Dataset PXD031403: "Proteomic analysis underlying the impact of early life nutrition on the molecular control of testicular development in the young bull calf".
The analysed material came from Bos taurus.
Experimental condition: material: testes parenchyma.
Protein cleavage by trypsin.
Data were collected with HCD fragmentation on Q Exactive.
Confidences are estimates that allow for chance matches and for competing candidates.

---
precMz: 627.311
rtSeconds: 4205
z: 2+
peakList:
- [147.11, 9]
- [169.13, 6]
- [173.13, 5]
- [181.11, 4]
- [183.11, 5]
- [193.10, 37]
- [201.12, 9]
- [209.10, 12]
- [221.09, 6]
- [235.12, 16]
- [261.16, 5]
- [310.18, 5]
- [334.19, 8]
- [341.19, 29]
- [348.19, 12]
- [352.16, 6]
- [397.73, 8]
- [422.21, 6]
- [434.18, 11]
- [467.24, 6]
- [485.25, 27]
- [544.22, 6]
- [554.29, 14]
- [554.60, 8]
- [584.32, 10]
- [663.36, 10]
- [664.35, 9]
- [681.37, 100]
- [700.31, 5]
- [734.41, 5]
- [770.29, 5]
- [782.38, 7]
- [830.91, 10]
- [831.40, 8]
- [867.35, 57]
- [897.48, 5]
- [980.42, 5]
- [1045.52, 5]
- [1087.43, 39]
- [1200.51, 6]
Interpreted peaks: [(147.11, "y1"), (310.18, "y2"), (554.29, "y4"), (1045.52, "y8"), (209.10, "b2"), (700.31, "b6"), (181.11, "a2")]
Possible peptides:
1) HAAYAWPFYK [35%]
Neutral mass: 1252.607 Da